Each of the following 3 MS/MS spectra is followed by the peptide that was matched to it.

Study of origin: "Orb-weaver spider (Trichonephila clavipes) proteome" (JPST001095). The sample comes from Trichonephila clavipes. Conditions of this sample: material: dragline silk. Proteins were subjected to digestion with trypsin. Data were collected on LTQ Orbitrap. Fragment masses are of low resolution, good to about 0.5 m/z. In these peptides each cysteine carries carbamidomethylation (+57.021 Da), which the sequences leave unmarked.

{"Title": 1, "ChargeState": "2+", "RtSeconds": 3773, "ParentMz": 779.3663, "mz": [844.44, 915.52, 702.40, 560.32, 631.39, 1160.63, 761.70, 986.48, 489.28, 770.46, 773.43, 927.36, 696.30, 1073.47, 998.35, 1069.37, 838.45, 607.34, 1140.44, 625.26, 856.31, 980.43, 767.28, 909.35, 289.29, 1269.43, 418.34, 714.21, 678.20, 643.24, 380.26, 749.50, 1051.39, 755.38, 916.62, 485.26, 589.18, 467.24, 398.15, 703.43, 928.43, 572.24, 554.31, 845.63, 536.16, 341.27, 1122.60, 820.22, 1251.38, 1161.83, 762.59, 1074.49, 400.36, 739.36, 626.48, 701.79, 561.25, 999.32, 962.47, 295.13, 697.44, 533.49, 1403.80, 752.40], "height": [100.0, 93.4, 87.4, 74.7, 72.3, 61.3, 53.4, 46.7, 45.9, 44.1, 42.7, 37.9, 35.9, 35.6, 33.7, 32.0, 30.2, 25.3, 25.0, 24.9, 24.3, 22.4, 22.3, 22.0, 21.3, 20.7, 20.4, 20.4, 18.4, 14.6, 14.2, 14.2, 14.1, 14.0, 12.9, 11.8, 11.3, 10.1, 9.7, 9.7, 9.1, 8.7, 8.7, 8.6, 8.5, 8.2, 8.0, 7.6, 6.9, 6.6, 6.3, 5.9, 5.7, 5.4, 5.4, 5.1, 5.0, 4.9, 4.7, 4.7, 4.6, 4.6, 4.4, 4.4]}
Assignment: GPGGESSAAAAAAAAEGGR
Chance of being right: 99%
Cleavages seen: 13 of 18; Taxon: Trichonephila clavipes
Marked peaks: 289.29 is y3, 418.34 is y4, 489.28 is y5, 560.32 is y6, 631.39 is y7, 702.40 is y8, 773.43 is y9, 844.44 is y10, 915.52 is y11, 986.48 is y12, 1073.47 is y13, 1160.63 is y14, 1403.80 is y17, 398.15 is b5, 485.26 is b6, 572.24 is b7, 643.24 is b8, 714.21 is b9, 856.31 is b11, 927.36 is b12, 998.35 is b13, 1069.37 is b14, 1140.44 is b15, 400.36 is y4-H2O, 755.38 is y9-H2O, 380.26 is b5-H2O, 467.24 is b6-H2O, 554.31 is b7-H2O, 625.26 is b8-H2O, 696.30 is b9-H2O, 767.28 is b10-H2O, 838.45 is b11-H2O, 909.35 is b12-H2O, 980.43 is b13-H2O, 1122.60 is b15-H2O, 770.46 is precursor-H2O^2+, 561.25 is y6 13C, 697.44 is b9-H2O 13C, 703.43 is y8 13C, 845.63 is y10 13C, 916.62 is y11 13C, 928.43 is b12 13C, 999.32 is b13 13C, 1074.49 is y13 13C, 1161.83 is y14 13C

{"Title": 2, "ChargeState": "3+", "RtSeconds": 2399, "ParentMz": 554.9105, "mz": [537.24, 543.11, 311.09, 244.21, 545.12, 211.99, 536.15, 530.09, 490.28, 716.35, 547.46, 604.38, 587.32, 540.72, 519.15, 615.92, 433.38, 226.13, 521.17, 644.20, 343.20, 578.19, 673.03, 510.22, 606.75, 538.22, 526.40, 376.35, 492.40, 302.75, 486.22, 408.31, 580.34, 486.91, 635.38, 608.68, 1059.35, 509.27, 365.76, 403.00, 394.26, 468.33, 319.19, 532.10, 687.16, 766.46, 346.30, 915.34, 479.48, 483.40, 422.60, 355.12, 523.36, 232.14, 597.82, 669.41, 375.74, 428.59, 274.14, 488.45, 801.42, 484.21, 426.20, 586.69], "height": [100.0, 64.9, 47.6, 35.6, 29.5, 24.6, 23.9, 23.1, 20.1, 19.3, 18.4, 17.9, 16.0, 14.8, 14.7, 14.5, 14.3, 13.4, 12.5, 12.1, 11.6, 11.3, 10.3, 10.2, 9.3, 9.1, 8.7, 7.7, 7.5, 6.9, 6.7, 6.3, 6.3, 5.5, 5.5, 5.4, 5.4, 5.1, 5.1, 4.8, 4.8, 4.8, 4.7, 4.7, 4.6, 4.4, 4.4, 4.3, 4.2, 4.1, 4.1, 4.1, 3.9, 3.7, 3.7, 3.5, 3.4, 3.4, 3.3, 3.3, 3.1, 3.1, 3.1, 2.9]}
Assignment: LGGGGSGGGSGGGGGSGGGGGSGR
Chance of being right: 99%
Cleavages seen: 12 of 23; Taxon: Trichonephila clavipes
Marked peaks: 232.14 is y2, 319.19 is y3, 376.35 is y4, 433.38 is y5, 490.28 is y6, 547.46 is y7, 604.38 is y8, 302.75 is y8^2+, 486.22 is b7, 543.11 is b8, 801.42 is b12, 915.34 is b14, 486.91 is b15^2+, 615.92 is b19^2+, 644.20 is b20^2+, 673.03 is b21^2+, 468.33 is b7-H2O, 669.41 is b10-H2O, 606.75 is b19-H2O^2+, 587.32 is b18^2+ or y8-NH3, 716.35 is b22^2+ or a11

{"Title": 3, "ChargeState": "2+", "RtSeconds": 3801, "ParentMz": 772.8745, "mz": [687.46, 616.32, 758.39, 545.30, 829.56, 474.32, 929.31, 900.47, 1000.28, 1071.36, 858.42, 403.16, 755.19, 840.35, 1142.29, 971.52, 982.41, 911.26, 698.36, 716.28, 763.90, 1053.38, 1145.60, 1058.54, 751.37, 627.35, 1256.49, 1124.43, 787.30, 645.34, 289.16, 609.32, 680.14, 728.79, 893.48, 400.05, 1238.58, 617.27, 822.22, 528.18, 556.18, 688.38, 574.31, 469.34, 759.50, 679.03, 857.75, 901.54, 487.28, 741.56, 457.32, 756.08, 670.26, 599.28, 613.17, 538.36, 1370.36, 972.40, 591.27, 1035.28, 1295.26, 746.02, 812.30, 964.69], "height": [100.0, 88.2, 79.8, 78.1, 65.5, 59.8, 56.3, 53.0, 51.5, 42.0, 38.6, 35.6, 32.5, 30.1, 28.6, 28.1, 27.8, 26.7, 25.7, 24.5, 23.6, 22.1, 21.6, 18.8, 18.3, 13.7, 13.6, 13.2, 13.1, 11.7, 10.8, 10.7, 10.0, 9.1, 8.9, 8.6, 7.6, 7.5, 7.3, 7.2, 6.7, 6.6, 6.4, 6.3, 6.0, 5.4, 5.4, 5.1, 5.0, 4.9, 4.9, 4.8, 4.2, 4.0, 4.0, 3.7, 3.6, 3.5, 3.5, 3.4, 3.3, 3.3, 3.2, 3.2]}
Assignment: GLGGDSSAAAAAAAANGGR
Chance of being right: 99%
Cleavages seen: 12 of 18; Taxon: Trichonephila clavipes
Marked peaks: 289.16 is y3, 403.16 is y4, 474.32 is y5, 545.30 is y6, 616.32 is y7, 687.46 is y8, 758.39 is y9, 829.56 is y10, 900.47 is y11, 971.52 is y12, 1058.54 is y13, 1145.60 is y14, 400.05 is b5, 487.28 is b6, 574.31 is b7, 645.34 is b8, 716.28 is b9, 787.30 is b10, 858.42 is b11, 929.31 is b12, 1071.36 is b14, 1256.49 is b16, 457.32 is y5-NH3, 528.18 is y6-NH3, 599.28 is y7-NH3, 670.26 is y8-NH3, 469.34 is b6-H2O, 556.18 is b7-H2O, 627.35 is b8-H2O, 698.36 is b9-H2O, 840.35 is b11-H2O, 982.41 is b13-H2O, 1238.58 is b16-H2O, 763.90 is precursor-H2O^2+, 688.38 is y8 13C, 759.50 is y9 13C, 901.54 is y11 13C, 972.40 is y12 13C